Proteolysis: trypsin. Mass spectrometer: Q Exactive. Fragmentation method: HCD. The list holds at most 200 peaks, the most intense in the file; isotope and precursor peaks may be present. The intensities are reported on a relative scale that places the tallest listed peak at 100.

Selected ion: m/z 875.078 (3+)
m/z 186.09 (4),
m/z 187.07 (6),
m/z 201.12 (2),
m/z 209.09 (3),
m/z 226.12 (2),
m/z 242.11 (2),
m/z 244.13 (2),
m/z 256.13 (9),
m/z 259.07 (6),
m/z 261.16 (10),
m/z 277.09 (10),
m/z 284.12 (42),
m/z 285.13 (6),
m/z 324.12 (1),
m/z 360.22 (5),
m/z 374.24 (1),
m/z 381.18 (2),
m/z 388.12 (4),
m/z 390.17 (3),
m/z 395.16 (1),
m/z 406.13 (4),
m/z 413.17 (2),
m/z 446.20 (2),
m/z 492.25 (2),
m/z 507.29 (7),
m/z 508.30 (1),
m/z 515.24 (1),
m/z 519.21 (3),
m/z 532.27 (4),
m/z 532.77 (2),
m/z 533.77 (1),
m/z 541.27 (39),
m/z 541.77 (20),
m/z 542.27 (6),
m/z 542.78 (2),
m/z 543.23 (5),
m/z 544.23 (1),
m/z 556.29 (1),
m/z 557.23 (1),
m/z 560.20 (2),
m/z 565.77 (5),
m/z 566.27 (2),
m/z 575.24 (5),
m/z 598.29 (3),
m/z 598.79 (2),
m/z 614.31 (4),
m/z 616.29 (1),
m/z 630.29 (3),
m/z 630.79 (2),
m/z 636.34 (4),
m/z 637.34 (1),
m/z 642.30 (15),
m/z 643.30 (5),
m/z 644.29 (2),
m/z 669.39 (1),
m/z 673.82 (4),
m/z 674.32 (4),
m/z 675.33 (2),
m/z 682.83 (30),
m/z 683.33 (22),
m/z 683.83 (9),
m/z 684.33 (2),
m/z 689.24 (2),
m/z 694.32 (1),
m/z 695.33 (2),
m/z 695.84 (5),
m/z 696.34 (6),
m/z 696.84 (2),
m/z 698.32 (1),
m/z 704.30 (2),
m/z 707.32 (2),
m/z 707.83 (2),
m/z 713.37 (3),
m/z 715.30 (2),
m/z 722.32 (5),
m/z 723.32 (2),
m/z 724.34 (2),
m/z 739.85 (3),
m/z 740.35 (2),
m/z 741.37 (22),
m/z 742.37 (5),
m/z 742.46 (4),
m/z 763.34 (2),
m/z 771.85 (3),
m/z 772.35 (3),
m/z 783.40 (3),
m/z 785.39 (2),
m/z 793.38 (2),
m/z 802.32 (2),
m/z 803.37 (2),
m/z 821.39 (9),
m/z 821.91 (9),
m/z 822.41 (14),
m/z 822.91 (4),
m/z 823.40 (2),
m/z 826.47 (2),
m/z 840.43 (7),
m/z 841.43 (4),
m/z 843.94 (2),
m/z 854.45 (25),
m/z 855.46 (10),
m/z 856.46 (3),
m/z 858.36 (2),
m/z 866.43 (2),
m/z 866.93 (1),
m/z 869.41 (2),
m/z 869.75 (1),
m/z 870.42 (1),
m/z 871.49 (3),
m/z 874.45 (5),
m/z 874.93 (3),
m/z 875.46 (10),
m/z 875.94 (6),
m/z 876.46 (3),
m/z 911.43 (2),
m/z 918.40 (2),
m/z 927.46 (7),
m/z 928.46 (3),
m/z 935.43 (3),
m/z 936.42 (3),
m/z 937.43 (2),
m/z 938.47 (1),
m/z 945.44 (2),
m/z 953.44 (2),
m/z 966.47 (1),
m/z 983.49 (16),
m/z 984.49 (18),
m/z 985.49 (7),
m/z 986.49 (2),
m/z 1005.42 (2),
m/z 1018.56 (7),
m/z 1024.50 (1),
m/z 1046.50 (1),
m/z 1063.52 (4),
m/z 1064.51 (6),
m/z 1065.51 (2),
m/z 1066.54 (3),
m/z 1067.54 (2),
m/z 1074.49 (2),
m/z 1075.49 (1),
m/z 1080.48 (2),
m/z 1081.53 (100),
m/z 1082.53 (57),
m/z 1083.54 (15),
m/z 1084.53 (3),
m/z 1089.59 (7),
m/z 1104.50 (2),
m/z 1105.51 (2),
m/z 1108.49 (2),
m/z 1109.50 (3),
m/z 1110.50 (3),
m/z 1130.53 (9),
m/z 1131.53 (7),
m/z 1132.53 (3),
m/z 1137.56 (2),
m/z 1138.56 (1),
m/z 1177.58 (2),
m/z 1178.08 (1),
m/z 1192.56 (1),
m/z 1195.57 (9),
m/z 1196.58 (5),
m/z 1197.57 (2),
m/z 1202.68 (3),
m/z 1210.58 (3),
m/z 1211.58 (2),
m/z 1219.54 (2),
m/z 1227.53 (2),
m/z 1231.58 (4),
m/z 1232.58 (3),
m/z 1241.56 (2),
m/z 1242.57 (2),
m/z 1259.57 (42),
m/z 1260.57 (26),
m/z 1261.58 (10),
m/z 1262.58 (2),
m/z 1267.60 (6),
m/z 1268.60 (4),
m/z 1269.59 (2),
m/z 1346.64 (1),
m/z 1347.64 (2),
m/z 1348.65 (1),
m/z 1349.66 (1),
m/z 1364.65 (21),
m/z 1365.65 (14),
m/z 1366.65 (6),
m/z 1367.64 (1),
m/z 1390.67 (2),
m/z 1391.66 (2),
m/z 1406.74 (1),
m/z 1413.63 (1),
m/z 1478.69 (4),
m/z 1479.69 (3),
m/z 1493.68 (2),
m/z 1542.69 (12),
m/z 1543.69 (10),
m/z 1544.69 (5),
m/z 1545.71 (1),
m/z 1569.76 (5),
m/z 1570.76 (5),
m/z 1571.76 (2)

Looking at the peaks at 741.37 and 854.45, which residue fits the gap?
The gap comes to 113.08. The residue that fits is leucine or isoleucine (L/I), residue mass 113.08.

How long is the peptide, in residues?
The peptide has 24 residues.

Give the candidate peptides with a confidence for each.
GQYGHVVIEM[+15.9949]EPGEPGSGFEFVNK
Confidence in the match: confident, 99%

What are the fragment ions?
  1081.53 y10
  1082.53 y10 M+1
  284.12 EPG internal
  1259.57 b11
  541.27 y10++
  682.83 y13++
  1260.57 b11 M+1
  854.45 b8
  741.37 b7
  683.33 y13++ M+1
  1364.65 y13
  541.77 y10++ M+1
  984.49 y9
  983.49 b9
  1083.54 y10 M+2
  642.30 b6
  1365.65 y13 M+1
  822.41 y7-H2O
  1542.69 b14
  1261.58 b11 M+2
  261.16 y2
  1543.69 b14 M+1
  855.46 b8 M+1
  277.09 EM[+15.9949] internal
  1130.53 b10
  683.83 y13++ M+2
  1195.57 b11-CH4SO
  507.29 y4
  985.49 y9 M+1
  927.46 y8
  840.43 y7
  1131.53 b10 M+1
  542.27 y10++ M+2
  187.07 GE internal
  259.07 EM[+15.9949]-H2O internal
  1366.65 y13 M+2
  285.13 EPG internal M+1
  1267.60 y12
  1064.51 y10-NH3
  1196.58 b11-CH4SO M+1
  742.37 b7 M+1
  1544.69 b14 M+2
  575.24 PGSGFE internal
  360.22 y3
  543.23 b5
  565.77 b10++
  643.30 b6 M+1
  636.34 y5
  673.82 y13-H2O++
  186.09 b2
  1268.60 y12 M+1
  388.12 EM[+15.9949]E-H2O internal
  1063.52 y10-H2O
  532.27 y10-H2O++
  1231.58 a11
  406.13 EM[+15.9949]E internal
  674.32 y13-H2O++ M+1
  614.31 a6
  841.43 y7 M+1
  1478.69 b14-CH4SO
  1066.54 b10-CH4SO
  713.37 a7
  771.85 b14++
  630.29 b11++
  772.35 b14++ M+1
  928.46 y8 M+1
  1084.53 y10 M+3
  1210.58 y11
  1479.69 b14-CH4SO M+1
  1232.58 a11 M+1
  519.21 IEM[+15.9949]E internal
  856.46 b8 M+2
  1132.53 b10 M+2
  783.40 y6
  390.17 IEM[+15.9949] internal
  1065.51 y10-NH3 M+1
  1067.54 b10-CH4SO M+1
  1241.56 b11-H2O
  566.27 b10++ M+1
  630.79 b11++ M+1
  1262.58 b11 M+3
  1242.57 b11-H2O M+1
  707.32 b13++
  492.25 b9++
  986.49 y9 M+2
  446.20 PGSGF internal
  532.77 y10-H2O++ M+1
  1347.64 y13-H2O M+1
  381.18 PGEP internal
  244.13 y2-NH3
  1197.57 b11-CH4SO M+2
  413.17 EPGE internal
  684.33 y13++ M+3
  1269.59 y12 M+2
  707.83 b13++ M+1
  242.11 PGS internal
  1493.68 y14
  724.34 b7-NH3
  1211.58 y11 M+1
  763.34 b14-NH3++
  542.78 y10++ M+3
  637.34 y5 M+1
  966.47 b9-NH3
  698.32 b13-H2O++
  1349.66 b13-CH4SO
  1192.56 y11-H2O
  1346.64 y13-H2O
  1348.65 y13-H2O M+2
  544.23 b5 M+1
  515.24 a5

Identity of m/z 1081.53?
That peak, m/z 1081.53, is y10: the last 10 residues (PGSGFEFVNK), charge 1+.

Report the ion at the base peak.
mz=1081.53; ion=y10; description=the last 10 residues (PGSGFEFVNK), charge 1+

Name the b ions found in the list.
b2, b5, b6, b7, b8, b9, b10, b11, b13 and b14.